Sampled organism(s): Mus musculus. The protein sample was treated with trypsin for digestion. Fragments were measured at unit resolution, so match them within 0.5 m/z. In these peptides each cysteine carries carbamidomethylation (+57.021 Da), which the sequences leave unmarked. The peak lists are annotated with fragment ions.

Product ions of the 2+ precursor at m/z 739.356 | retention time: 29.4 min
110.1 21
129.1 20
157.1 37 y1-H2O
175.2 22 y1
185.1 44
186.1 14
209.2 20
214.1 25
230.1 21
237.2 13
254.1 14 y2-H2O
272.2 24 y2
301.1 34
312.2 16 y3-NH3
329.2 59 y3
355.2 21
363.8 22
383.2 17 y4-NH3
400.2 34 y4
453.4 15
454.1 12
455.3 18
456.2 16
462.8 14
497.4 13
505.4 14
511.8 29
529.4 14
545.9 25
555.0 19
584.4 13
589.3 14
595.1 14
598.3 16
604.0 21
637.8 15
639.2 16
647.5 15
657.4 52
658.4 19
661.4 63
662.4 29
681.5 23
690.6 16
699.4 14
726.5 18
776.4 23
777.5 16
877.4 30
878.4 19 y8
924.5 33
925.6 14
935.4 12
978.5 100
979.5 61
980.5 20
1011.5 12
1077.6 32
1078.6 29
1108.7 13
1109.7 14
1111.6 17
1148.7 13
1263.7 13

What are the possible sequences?
HPFAFM[+15.9949]PFSAGPR, highly likely

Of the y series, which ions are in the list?
y1, y2, y3, y4 and y8.